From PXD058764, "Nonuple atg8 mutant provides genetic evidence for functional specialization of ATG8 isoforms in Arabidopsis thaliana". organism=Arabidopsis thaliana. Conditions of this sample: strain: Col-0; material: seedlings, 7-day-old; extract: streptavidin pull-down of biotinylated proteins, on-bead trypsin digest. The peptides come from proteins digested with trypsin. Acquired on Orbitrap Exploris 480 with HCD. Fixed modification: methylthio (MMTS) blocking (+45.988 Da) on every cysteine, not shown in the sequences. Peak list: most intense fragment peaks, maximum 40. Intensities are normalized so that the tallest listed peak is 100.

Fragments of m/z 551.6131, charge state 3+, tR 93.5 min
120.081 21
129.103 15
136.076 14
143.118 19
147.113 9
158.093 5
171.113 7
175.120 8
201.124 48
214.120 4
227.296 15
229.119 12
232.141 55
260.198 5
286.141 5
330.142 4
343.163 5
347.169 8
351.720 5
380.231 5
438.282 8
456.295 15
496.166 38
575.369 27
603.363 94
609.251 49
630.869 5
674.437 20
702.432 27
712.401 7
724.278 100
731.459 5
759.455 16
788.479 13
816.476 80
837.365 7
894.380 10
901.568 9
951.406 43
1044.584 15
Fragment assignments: imm F 120.081 | internal GI-CO 143.118 | y1-NH3 158.093 | internal GI 171.113 | y1 175.120 | internal ID-CO 201.124 | internal VGG 214.120 | internal ID 229.119 | y2 232.141 | internal GID 286.141 | y3-NH3 330.142 | internal GGID 343.163 | y3 347.169 | b6++ 351.720 | b7++ 380.231 | b4-H2O 438.282 | b4 456.295 | y4 496.166 | a5 575.369 | b5 603.363 | y5 609.251 | a6 674.437 | b6 702.432 | y6 724.278 | a7 731.459 | b7 759.455 | a8 788.479 | b8 816.476 | y7 837.365 | y8 894.380 | y9 951.406 | b10 1044.584
Peptide: RIVSFVGGIDLCDGR (possible, 50%) / RIVSFVGGLDLCDGR (possible, 50%)
Neutral mass: 1651.817 Da